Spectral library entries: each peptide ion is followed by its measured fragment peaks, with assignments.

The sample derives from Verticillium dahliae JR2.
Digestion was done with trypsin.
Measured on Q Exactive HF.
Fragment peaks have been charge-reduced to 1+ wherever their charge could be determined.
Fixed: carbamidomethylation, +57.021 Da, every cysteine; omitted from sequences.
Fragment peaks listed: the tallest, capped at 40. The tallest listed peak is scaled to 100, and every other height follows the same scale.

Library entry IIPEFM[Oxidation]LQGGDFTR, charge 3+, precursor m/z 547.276
120.08 11 imm(F)
141.37 2
143.12 2
166.05 3
175.12 18 y1
199.11 27 internal PE-CO
199.16 4
199.18 100 a2
214.09 13
227.10 41 internal PE
227.17 19 b2
259.14 3 y2-NH3
276.17 3 y2
295.11 10 internal FM[Oxidation]
298.69 2
374.17 26 internal PEF
389.19 2 internal M[Oxidation]LQ
406.14 3
423.23 23 y3
457.20 5
503.19 2
521.20 43 internal PEFM[Oxidation]
538.26 4 y4
570.29 2
595.28 11 y5
606.29 4
613.23 2
634.29 10 y6-H2O
651.31 3
652.30 77 y6
762.36 3 y7-H2O
763.33 18 y7-NH3
780.37 22 y7
893.45 17 y8
976.48 7 y9-CH4SO
1040.47 2
1123.55 9 y10-CH4SO
1187.57 2
1252.61 2
1560.57 7
Estimated probability: 99%

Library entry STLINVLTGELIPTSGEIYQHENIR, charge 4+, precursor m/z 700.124
199.11 12 internal PT
199.18 6
214.12 5 internal NV
228.13 5 internal IN
244.09 10 internal EN
268.13 6
274.10 8 internal SGE
284.16 21 b3-H2O
288.12 9 internal TGE
300.15 8 internal GEL
302.17 8 b3
315.13 6
327.20 6 internal INV
375.15 5 internal TSGE
401.20 9 y9 3+
402.25 11 y3
415.25 5 b4
472.20 18 internal PTSGE
480.24 5 y7 2+
514.29 6
515.27 5
531.29 12 y4
585.28 9 internal PTSGEI
610.36 5 b6-H2O
611.34 7 b6-NH3
628.37 18 b6
668.35 30 y5
741.45 5 b7
796.40 23 y6
959.47 46 y7
1010.55 5 b10-H2O
1011.53 6 b10-NH3
1028.56 19 b10
1072.55 27 y8
1258.61 11 y10
1345.65 44 y11
1446.69 24 y12
1456.68 5
1525.73 7 y13-H2O
1543.75 100 y13
Estimated probability: 99%

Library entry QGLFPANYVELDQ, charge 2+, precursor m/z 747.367
113.06 10
120.08 32 imm(F)
130.05 66 y1-NH3
131.07 7
133.09 62
136.08 30 imm(Y)
147.08 100 y1
169.62 5
177.04 5
177.11 17
185.06 9
186.09 7 b2
197.13 5
215.14 8
224.54 11
225.12 10
227.07 7
229.12 20 internal VE
235.96 10
238.11 5
244.09 9 y2-H2O
245.08 27 y2-NH3
262.10 65 y2
278.63 6
282.14 7 b3-NH3
283.14 31 internal PAN
299.17 43 b3
335.34 4
340.15 8
342.02 7
375.19 5 y3
446.20 9 internal PANY
459.10 8
545.27 6 internal PANYV
593.27 5
674.32 8
674.52 5
712.23 11
728.37 6 b7
874.42 10 b8-NH3
Estimated probability: 99%

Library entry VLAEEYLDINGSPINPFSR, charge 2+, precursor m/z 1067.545
175.12 12 y1
185.13 7 internal LA
185.16 18 a2
201.09 17 internal AE
213.16 27 b2
259.09 11 internal EE
262.15 11 y2
284.20 16 b3
293.11 7 internal EY
314.17 8 internal LAE
330.13 23 internal AEE
392.18 11 internal YLD
413.24 13 b4
422.16 7 internal EEY
443.21 11 internal LAEE
489.24 8 y4-NH3
493.19 7 internal AEEY
506.27 85 y4
521.22 7 internal EYLD
542.28 15 b5
600.35 17
603.29 7 y5-NH3
606.28 12
620.31 36 y5
660.32 7
677.35 7 a6
705.35 22 b6
830.45 97 y7
834.39 7
917.48 15 y8
933.45 17 b8
974.51 58 y9
1071.53 15 y10-NH3
1088.55 100 y10
1201.63 46 y11
1299.63 9 y12-NH3
1316.66 74 y12
1429.74 43 y13
1592.81 32 y14
1721.84 13 y15
Estimated probability: 99%

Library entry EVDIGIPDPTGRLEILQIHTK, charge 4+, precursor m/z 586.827
171.11 9 internal IG
183.11 35
185.09 39 internal PD-CO
201.12 85 a2
211.11 18 b2-H2O
213.09 53 internal PD
222.38 5
229.12 23 b2
239.11 8 internal HT
248.16 14 y2
286.14 38 internal DIG
300.15 4
326.13 25 b3-H2O
344.15 10 b3
367.21 10 y3-H2O
371.23 5
385.22 20 y3
399.22 5 internal DIGI
411.22 22
415.18 4
439.22 9 b4-H2O
496.24 21 b5-H2O
498.30 5 y4
502.97 4
514.25 11 b5
609.34 4 y5-NH3
626.35 6
654.36 7 internal PTGRLE
704.92 3 y12 2+
739.44 5 y6
767.44 4
880.52 3
1008.58 11
1093.66 6
1121.66 16
1333.73 5
1487.87 20 y13-H2O
1505.88 100 y13
1620.90 15 y14
1717.97 25 y15
Estimated probability: 99%

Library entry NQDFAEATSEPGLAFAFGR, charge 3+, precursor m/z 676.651
143.12 2
153.07 2
155.08 26 internal PG
158.09 2 y1-NH3
171.08 5 internal TS-H2O
175.12 6 y1
183.15 2
189.09 4 internal TS
191.12 4 internal FA-CO
199.07 8 internal SE-H2O
201.09 5 internal AE
217.08 4 internal SE
219.11 4 internal FA
224.10 4
226.08 10 b2-NH3
232.14 5 y2
240.17 6
243.11 12 b2
268.17 16 internal PGL
311.21 5
334.14 4 internal DFA
339.20 10 internal PGLA
341.11 2 b3-NH3
348.15 3 internal FAE
358.14 11 b3
362.18 4 y3-NH3
379.21 10 y3
450.25 21 y4
463.18 2 internal DFAE
505.20 6 b4
576.24 6 b5
597.32 40 y5
668.35 49 y6
705.28 13 b6
776.32 5 b7
781.44 13 y7
838.46 28 y8
935.51 100 y9
1151.60 4
1556.76 4
Estimated probability: 99%